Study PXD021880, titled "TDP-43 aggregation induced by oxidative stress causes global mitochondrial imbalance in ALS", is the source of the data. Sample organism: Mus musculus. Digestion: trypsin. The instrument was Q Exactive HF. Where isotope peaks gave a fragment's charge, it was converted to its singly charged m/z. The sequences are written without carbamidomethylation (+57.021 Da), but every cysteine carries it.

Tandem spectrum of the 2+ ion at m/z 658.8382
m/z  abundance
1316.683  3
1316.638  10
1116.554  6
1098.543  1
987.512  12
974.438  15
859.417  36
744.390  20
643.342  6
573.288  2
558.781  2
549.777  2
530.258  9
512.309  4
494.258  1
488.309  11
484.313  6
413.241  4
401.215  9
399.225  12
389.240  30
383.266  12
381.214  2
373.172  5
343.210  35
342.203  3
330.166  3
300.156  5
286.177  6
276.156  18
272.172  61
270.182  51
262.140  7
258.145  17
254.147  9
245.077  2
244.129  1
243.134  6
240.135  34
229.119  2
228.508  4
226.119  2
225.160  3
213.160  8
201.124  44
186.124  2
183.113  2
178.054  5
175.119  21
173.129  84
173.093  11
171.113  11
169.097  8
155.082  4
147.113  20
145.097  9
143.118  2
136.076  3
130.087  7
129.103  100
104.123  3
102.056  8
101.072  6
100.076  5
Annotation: 175.119 [y1 +R] | 272.172 [y2 +P] | 401.215 [y3 +E] | 530.258 [y4 +E] | 643.342 [y5 +L] | 744.390 [y6 +T] | 859.417 [y7 +D] | 987.512 [y8 +K] | 494.258 [y8++] | 1116.554 [y9 +E] | 558.781 [y9++] | 201.124 [b2 +SL] | 330.166 [b3 +E] | 573.288 [b5 +KD] | 1098.543 [y9-H2O] | 549.777 [y9-H2O++] | 183.113 [b2-H2O] | 173.129 [a2] | 373.172 [int(EKD)] | 102.056 [imm. E]
Rank 1: SLEKDTLEEPR [99%]
Calculated monoisotopic mass: 1315.6620 Da; Precursor error: -0.1 ppm; Explained intensity: 39%; Protein match: Ubiquitin carboxyl-terminal hydrolase 42 (Usp42, B2RQC2); Taxon: Mus musculus; Observed mass: 1315.662 Da